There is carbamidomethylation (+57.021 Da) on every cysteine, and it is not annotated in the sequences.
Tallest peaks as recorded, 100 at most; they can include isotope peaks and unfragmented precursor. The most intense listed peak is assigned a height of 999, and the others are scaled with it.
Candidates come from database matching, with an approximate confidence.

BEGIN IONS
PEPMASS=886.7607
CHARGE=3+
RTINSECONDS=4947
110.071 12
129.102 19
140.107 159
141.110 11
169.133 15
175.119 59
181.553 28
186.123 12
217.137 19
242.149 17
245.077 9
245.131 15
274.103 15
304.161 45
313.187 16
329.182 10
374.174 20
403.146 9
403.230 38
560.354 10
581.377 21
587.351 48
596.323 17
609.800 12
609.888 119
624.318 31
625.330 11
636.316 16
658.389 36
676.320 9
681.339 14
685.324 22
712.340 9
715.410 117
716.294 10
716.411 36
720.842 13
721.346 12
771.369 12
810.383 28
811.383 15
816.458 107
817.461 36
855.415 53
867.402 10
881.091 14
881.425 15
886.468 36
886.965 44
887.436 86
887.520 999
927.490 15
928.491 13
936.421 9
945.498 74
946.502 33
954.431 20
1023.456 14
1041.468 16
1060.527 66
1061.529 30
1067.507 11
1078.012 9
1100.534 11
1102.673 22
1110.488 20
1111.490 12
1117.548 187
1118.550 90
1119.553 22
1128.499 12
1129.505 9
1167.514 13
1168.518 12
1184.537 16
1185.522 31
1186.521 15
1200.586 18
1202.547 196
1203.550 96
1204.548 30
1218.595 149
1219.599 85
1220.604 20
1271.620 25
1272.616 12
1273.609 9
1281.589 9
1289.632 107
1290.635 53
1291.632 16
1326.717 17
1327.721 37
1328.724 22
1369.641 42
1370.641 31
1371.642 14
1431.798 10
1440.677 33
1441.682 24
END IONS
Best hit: LMELHGEGSSSGK[Propionyl]ATGDETGAK[Propionyl]VER
Estimated confidence: probable
Formula: C109H180N32O43S; Theoretical neutral mass: 2657.2603 Da; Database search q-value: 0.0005; Taxon: Homo sapiens; Residues the ladder does not order: L1-M2, L4-H5
Fragment ions: 1117.548 [y10+] | 1218.595 [y11+] | 715.410 [y6+] | 816.458 [y7+] | 1289.632 [y12+] | 1118.550 [y10+ M+1] | 1219.599 [y11+ M+1] | 945.498 [y8+] | 1060.527 [y9+] | 175.119 [y1+] | 1290.635 [y12+ M+1] | 587.351 [y4+] | 304.161 [y2+] | 1369.641 [b13+] | 403.230 [y3+] | 658.389 [y5+] | 716.411 [y6+ M+1] | 817.461 [y7+ M+1] | 1440.677 [b14+] | 946.502 [y8+ M+1] | 624.318 [b5+] | 1370.641 [b13+ M+1] | 1185.522 [b12+] | 1061.529 [y9+ M+1] | 810.383 [b7+] | 1271.620 [y12-H2O+] | 1441.682 [b14+ M+1] | 1119.553 [y10+ M+2] | 685.324 [b13++] | 1110.488 [b11-H2O+] | 374.174 [b3+] | 954.431 [b9+] | 1220.604 [y11+ M+2] | 217.137 [a2+] | 1200.586 [y11-H2O+] | 242.149 [internal GK[Propionyl]] | 596.323 [a5+] | 313.187 [internal GK[Propionyl]A] | 636.316 [y12-H2O++] | 1291.632 [y12+ M+2] | 1041.468 [b10+] | 927.490 [y8-H2O+] | 811.383 [b7+ M+1] | 274.103 [internal EGS] | 1186.521 [b12+ M+1] | 245.131 [b2+] | 1023.456 [b10-H2O+] | 681.339 [b6+] | 1371.642 [b13+ M+2] | 1167.514 [b12-H2O+] | 720.842 [b14++] | 928.491 [y8-H2O+ M+1] | 1272.616 [y12-H2O+ M+1] | 1128.499 [b11+] | 110.071 [immonium H] | 771.369 [b15++] | 721.346 [b14++ M+1] | 1111.490 [b11-H2O+ M+1] | 609.800 [y11++] | 1168.518 [b12-H2O+ M+1] | 329.182 [internal SGK[Propionyl]] | 867.402 [b8+] | 403.146 [internal TGDE] | 936.421 [b9-H2O+] | 1129.505 [b11+ M+1] | 1273.609 [y12-H2O+ M+2] | 245.077 [internal DE] | 676.320 [b13-H2O++]

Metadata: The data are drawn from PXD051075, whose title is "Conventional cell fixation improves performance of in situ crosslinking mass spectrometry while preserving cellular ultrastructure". Species in the dataset: Escherichia coli and Homo sapiens. Sample conditions: strain: A549; material: cells; treatment: 4% formaldehyde fixation; dose: 1 mM labeling reagent; time: 30 min labeling; medium: Ham's F-12K with 10% FBS. The digestion used trypsin. Measured on Orbitrap Eclipse (HCD).